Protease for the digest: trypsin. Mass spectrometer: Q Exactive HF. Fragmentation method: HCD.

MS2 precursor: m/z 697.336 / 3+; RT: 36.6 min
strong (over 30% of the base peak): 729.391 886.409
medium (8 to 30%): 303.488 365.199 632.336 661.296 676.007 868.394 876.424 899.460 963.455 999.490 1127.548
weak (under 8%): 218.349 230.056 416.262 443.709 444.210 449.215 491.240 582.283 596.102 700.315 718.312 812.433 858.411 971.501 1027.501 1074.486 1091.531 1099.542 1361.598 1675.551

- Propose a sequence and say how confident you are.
  EYRPDGPALQSM(ox)PSEQIR
ID confidence: very strong, 99%

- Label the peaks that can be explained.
  y6: 729.391
b8: 886.409
y8: 963.455
b9: 999.490
y16++: 899.460
b8-H2O: 868.394
b10: 1127.548
b5: 661.296
y7: 876.424
y5: 632.336
y6++: 365.199
p-CH4SO+++: 676.007
b6: 718.312
a9: 971.501
b6-H2O: 700.315
y7-H2O: 858.411
y9-NH3: 1074.486
y7-CH4SO: 812.433
b3: 449.215
y3: 416.262
b8++ iso1: 444.210
b9-H2O++: 491.240
b8++: 443.709